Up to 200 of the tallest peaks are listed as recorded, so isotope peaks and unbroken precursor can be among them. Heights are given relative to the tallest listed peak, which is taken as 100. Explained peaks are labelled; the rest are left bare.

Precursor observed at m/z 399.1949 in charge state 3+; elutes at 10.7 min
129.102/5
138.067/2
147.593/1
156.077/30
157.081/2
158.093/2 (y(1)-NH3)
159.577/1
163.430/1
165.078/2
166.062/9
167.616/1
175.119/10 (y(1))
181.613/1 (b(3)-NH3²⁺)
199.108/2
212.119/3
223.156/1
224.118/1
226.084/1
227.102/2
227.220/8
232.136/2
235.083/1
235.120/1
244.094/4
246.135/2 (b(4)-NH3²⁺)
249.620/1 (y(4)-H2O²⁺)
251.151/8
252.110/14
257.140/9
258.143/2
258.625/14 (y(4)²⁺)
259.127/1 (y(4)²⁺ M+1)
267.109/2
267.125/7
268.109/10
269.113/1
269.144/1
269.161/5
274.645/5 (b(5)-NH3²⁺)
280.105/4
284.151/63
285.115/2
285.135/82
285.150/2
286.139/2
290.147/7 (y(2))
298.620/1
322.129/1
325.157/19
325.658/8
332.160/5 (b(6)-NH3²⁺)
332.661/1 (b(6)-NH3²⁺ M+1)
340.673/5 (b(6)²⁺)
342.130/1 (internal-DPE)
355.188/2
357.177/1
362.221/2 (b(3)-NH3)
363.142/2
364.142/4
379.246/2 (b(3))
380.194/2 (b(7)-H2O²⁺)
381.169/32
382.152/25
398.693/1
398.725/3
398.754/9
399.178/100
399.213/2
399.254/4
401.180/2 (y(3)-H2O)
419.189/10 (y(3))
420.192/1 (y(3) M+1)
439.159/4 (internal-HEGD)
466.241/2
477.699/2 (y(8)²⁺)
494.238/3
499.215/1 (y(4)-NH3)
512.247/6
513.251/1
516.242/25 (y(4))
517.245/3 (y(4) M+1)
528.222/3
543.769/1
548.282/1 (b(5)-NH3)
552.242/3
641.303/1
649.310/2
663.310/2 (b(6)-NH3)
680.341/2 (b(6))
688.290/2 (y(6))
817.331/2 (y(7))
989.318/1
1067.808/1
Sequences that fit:
1) KLHEGDPEDR, 0.99
Mods: none
Molecular formula: C49H78N16O19
Theoretical neutral mass: 1194.5629 Da
Error: -0.0 ppm
Explained intensity: 18%
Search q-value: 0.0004
Protein match: Large ribosomal subunit protein bL9m (mrpl9, A8E5P5)
Position in protein: 132-141
Organism: Danio rerio
Precursor neutral mass: 1194.563 Da
Residues whose order the peaks leave open: K1-L2, G5-D6

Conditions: The sample was taken from Danio rerio. Anti-GFP agarose immunoprecipitation from oocyte or embryo lysates, on-bead tryptic digestion; nanoLC (PepMap C18, 120 min gradient) on Orbitrap Exploris 480 or Orbitrap Eclipse with FAIMS, data-dependent acquisition. Digested with trypsin. The data were collected using HCD fragmentation.